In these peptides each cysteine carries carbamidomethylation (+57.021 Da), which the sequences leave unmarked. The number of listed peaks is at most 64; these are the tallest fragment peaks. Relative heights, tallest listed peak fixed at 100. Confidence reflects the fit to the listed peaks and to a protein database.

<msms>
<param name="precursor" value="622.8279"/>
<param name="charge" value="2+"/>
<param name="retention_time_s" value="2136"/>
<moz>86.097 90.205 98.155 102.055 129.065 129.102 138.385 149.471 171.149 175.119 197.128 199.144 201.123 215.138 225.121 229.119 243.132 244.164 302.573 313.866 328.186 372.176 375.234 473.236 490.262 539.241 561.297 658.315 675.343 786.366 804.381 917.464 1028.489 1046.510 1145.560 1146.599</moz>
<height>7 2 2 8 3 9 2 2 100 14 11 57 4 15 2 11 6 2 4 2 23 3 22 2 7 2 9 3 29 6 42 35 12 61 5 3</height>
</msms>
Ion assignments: 175.119 is y1 +R, 375.234 is y3 +SI, 490.262 is y4 +D, 561.297 is y5 +A, 675.343 is y6 +N, 804.381 is y7 +E, 917.464 is y8 +I, 1046.510 is y9 +E, 1145.560 is y10 +V, 199.144 is b2 +VV, 328.186 is b3 +E, 473.236 is y4-NH3, 658.315 is y6-NH3, 786.366 is y7-H2O, 1028.489 is y9-H2O, 171.149 is a2, 201.123 is int. SI, 215.138 is int. EI-CO, 225.121 is int. EI-H2O, 229.119 is int. VE, 243.132 is int. EI, 372.176 is int. EIE, 86.097 is L/I immonium, 102.055 is E immonium
Peptide call: VVEIENADSIR
Probability correct: 99%
Not ruled out: none
Calculated monoisotopic mass: 1243.6408 Da
Precursor error: +0.3 ppm
Bonds covered: 9 of 10
Measured neutral mass: 1243.641 Da
Residues whose order the peaks leave open: S9-I10

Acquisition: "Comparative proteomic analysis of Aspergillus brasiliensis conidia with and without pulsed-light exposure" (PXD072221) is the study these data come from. The sample was sourced from Aspergillus brasiliensis CBS 101740. Sample details: strain: CBS 101740; material: conidia; treatment: pulsed light; dose: 1.24 J/cm2. For digestion, trypsin was used. Source instrument: Q Exactive HF.